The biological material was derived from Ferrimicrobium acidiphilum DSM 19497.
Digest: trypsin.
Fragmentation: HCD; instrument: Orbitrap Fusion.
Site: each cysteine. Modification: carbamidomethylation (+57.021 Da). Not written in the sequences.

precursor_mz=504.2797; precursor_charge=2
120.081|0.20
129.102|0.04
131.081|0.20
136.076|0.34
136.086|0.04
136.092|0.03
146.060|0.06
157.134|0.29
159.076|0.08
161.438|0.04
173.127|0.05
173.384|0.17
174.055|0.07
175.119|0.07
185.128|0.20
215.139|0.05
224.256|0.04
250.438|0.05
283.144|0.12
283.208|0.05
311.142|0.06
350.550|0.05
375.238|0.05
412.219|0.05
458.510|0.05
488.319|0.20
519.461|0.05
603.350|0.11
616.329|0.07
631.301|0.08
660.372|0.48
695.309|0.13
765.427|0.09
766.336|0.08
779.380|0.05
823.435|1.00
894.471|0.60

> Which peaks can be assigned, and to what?
| m/z | ion |
|---|---|
| 136.076 | Y immonium |
| 157.134 | a2 |
| 175.119 | y1 |
| 185.128 | b2 |
| 215.139 | internal-LT |
| 375.238 | y3 |
| 412.219 | y7²⁺ |
| 488.319 | y4 |
| 603.350 | y5 |
| 660.372 | y6 |
| 823.435 | y7 |
| 894.471 | y8 |

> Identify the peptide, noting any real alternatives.
IAYGDLTVR (confident)

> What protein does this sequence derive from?
RNA polymerase-binding transcription factor CarD (carD, A0A0D8FXJ4), residues 39 to 47.

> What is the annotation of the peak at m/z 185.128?
Identity of m/z 185.128: b2 - the first 2 residues (IA), charge 1+.